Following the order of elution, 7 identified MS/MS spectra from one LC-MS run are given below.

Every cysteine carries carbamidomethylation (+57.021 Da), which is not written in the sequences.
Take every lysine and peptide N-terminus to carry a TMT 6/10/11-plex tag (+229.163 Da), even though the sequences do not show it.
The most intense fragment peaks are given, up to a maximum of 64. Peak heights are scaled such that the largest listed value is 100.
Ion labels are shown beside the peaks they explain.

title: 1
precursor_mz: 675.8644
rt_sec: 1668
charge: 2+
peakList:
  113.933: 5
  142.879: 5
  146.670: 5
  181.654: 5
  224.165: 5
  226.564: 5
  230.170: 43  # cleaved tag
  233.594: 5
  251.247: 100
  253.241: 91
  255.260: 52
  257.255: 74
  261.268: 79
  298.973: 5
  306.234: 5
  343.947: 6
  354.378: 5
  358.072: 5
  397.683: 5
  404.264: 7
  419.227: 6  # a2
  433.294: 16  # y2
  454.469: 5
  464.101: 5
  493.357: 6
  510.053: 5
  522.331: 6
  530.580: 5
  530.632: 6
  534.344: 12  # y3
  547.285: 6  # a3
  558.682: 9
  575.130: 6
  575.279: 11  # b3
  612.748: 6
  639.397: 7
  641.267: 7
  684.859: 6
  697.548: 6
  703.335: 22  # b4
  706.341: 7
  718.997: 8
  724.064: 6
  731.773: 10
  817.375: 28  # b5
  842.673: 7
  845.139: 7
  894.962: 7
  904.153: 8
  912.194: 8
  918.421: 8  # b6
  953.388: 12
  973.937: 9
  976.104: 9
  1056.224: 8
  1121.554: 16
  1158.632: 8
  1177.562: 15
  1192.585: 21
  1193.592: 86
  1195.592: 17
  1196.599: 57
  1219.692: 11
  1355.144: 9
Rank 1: GCQQNTGK 90%
Precursor error: +1.1 ppm | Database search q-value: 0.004

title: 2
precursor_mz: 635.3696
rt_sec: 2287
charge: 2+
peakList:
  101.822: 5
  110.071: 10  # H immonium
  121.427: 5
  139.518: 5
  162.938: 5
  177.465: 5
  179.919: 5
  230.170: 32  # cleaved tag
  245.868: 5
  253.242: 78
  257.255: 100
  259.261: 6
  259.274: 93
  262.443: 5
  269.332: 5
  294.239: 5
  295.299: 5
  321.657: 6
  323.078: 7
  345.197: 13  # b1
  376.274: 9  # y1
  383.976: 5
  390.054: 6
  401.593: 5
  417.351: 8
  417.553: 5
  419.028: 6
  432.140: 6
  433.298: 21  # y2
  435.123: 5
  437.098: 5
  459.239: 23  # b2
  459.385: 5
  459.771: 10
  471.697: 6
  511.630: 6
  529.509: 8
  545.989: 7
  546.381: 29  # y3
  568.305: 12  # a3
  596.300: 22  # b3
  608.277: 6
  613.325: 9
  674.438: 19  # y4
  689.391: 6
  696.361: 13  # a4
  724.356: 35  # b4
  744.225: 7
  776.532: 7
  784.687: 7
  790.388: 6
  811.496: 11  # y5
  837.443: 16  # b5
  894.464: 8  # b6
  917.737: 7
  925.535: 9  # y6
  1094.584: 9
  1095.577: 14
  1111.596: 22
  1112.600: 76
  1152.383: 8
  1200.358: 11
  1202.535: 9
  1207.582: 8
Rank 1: DNHQLGK 99%
Precursor error: +0.3 ppm | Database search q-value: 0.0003

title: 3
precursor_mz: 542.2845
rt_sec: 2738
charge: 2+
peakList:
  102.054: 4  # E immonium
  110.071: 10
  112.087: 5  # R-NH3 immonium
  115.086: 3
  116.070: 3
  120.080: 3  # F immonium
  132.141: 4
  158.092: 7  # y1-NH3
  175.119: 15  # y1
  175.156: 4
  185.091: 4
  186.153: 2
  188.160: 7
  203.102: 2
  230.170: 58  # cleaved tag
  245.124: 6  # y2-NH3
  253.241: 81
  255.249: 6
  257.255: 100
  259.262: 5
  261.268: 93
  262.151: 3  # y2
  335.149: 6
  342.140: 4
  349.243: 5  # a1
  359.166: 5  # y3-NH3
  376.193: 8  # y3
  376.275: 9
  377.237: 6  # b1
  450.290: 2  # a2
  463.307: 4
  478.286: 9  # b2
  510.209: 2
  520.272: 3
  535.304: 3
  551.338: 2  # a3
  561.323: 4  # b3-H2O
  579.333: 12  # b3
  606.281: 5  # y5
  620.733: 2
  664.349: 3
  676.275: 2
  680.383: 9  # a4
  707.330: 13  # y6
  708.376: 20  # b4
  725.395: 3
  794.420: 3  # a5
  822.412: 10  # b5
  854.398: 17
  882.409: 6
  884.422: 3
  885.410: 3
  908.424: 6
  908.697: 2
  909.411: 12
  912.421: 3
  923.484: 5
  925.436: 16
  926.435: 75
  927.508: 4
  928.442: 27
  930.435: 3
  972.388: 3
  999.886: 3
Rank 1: FTTENSR 99%
Precursor error: -1.4 ppm | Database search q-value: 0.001

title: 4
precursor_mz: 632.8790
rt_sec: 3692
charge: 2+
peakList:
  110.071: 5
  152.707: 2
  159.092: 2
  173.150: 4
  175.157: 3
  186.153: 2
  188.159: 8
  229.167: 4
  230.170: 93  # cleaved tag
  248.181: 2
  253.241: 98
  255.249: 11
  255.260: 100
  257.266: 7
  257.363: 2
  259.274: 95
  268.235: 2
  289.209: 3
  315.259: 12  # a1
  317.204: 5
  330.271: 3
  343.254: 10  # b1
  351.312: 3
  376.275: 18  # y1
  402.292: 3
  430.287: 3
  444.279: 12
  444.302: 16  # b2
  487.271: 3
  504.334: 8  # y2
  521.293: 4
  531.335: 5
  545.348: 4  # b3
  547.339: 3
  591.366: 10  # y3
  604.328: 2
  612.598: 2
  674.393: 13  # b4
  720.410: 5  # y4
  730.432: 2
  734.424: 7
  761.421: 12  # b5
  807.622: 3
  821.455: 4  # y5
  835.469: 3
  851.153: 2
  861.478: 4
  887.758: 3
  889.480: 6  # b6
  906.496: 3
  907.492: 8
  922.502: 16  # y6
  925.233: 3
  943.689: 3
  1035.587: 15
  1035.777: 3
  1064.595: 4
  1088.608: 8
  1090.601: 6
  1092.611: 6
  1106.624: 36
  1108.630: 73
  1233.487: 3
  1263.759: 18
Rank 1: LTTESQK 99%
Precursor error: -0.4 ppm | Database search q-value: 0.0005

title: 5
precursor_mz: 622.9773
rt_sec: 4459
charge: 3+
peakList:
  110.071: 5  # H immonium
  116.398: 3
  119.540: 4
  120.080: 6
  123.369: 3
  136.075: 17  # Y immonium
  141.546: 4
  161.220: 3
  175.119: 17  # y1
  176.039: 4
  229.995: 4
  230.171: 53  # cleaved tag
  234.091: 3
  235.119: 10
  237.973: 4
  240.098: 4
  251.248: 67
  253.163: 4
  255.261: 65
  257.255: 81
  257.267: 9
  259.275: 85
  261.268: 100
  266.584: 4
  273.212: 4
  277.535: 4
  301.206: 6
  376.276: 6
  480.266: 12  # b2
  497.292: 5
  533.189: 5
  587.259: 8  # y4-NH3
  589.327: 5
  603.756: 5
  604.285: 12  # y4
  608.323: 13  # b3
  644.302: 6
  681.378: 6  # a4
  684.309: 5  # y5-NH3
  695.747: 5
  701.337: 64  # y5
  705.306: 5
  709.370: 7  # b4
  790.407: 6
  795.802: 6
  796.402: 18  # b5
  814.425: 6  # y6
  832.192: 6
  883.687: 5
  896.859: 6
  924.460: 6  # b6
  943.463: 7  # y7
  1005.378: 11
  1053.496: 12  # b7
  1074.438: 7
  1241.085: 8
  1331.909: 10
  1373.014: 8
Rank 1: YSQTSQEIPHYER 99%
Precursor error: -0.5 ppm | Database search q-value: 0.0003

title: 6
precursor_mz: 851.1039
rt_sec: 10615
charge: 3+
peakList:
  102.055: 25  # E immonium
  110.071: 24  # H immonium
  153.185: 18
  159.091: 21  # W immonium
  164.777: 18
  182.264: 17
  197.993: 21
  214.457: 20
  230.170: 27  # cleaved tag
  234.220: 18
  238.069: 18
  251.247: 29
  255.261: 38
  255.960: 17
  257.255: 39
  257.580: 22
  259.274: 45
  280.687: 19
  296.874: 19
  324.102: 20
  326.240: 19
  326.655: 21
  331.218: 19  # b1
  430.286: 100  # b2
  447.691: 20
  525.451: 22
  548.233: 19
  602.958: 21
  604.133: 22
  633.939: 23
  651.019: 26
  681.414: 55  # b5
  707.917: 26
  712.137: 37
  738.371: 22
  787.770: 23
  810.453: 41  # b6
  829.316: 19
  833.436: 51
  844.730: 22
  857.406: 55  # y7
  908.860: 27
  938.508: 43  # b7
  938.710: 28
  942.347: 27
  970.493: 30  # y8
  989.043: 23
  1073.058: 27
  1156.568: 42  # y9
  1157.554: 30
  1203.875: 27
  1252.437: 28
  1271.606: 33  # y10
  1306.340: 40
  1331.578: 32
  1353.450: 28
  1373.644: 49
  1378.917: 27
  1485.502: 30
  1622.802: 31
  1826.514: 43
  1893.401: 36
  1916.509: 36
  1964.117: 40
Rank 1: TVPPGEQQLTDWLTEHVESR 90%
Precursor error: -0.7 ppm | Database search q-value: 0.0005

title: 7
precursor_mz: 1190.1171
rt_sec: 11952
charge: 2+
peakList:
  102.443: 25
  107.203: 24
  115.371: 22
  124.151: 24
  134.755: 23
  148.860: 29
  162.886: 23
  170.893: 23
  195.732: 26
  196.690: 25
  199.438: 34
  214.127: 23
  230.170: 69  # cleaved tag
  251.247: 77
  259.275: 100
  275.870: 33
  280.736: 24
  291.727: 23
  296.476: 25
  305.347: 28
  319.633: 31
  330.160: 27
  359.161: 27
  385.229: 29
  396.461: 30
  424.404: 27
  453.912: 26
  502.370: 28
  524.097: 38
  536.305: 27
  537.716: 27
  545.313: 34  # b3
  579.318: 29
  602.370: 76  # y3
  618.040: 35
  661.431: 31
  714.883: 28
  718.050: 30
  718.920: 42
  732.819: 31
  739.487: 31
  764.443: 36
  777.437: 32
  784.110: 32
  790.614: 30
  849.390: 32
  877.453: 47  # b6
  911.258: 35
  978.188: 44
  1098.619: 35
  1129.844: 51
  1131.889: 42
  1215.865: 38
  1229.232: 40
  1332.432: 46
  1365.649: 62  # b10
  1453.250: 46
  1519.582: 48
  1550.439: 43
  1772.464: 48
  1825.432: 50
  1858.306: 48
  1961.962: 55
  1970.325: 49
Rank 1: SLDFQGMLEDLNNAPEK 90%
Precursor error: +0.1 ppm | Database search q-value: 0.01

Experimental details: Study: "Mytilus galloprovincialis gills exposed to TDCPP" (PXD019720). Biological source: Mytilus galloprovincialis. Sample details: run type: fraction series; material: gills; mixed conditions: control, solvent control (acetone) and TDCPP 10 µg/L at 7 and 28 days; extract: high pH reversed-phase peptide fraction; fraction: fraction 4. The protease used was trypsin. These spectra were measured on LTQ Orbitrap Elite.